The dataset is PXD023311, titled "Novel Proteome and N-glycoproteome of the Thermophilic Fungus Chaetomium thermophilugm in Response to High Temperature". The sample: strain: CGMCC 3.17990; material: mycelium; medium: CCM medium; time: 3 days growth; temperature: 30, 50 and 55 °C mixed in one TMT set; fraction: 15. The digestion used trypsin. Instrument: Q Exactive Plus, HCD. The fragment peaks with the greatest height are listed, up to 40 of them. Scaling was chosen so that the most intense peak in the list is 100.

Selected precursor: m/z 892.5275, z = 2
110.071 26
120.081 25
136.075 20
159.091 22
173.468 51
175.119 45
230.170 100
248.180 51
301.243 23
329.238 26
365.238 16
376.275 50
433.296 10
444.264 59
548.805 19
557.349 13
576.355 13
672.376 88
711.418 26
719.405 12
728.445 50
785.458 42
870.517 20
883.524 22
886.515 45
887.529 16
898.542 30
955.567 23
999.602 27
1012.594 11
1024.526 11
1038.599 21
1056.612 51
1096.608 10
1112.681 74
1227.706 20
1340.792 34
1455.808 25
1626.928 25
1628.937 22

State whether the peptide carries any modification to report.
Affirmative: a TMT 6/10/11-plex tag on the N-terminus.

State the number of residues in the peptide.
Length: 14 residues.

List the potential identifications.
1. [+229.1629]-VDLDLIGTPPFIVR: very high

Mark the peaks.
230.170 (intact tag), 672.376 (b4), 1112.681 (y10), 444.264 (b2), 1056.612 (b8), 728.445 (y6), 886.515 (y8), 175.119 (y1), 785.458 (b5), 1340.792 (y12), 898.542 (b6), 999.602 (y9), 711.418 (y6-NH3), 329.238 (b1), 120.081 (imm. F), 1455.808 (y13), 301.243 (a1), 955.567 (b7), 883.524 (parent-H2O(2+)), 1038.599 (b8-H2O), 1227.706 (y11), 557.349 (b3), 719.405 (y13-H2O(2+))

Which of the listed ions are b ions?
b1, b2, b3, b4, b5, b6, b7 and b8.

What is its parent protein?
Nucleoporin POM152 (POM152, G0SB44, Chaetomium thermophilum), residues 584 to 597.

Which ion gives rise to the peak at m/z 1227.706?
mz=1227.706; ion=y11; description=the last 11 residues (DLIGTPPFIVR), charge 1+